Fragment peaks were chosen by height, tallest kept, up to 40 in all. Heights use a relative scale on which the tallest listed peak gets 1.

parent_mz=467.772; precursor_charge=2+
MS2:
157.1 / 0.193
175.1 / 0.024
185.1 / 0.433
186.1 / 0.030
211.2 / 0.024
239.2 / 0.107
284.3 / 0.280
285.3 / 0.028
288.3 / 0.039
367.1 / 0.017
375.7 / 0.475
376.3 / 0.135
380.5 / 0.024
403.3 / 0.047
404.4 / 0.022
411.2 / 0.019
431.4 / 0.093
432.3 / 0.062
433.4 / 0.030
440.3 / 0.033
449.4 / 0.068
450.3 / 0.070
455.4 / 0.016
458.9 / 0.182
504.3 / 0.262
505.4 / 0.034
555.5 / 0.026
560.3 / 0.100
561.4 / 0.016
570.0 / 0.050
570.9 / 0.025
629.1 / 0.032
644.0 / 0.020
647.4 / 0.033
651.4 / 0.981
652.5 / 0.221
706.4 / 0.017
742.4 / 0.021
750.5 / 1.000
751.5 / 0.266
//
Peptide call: ALVFESIR
Estimated confidence: 0.80
Not ruled out: ALVFESLR, probability 0.15
The I/L forms fit the peaks equally well.
Neutral mass: 933.529 Da
Ions assigned, assuming the first: 175.1 y1, 288.3 y2, 504.3 y4, 651.4 y5, 750.5 y6, 375.7 y6(2+), 185.1 b2, 284.3 b3, 431.4 b4, 560.3 b5, 647.4 b6, 742.4 b7-H2O, 403.3 a4, 157.1 y1-H2O or a2, 458.9 precursor-H2O(2+), 505.4 y4 iso1, 561.4 b5 iso1, 652.5 y5 iso1, 751.5 y6 iso1

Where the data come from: Organisms in this study: Bathymodiolus thermophilus and Bathymodiolus azoricus. Sample details: material: gill tissue. Protein digestion was performed with trypsin. Fragment tolerance: 0.5 m/z.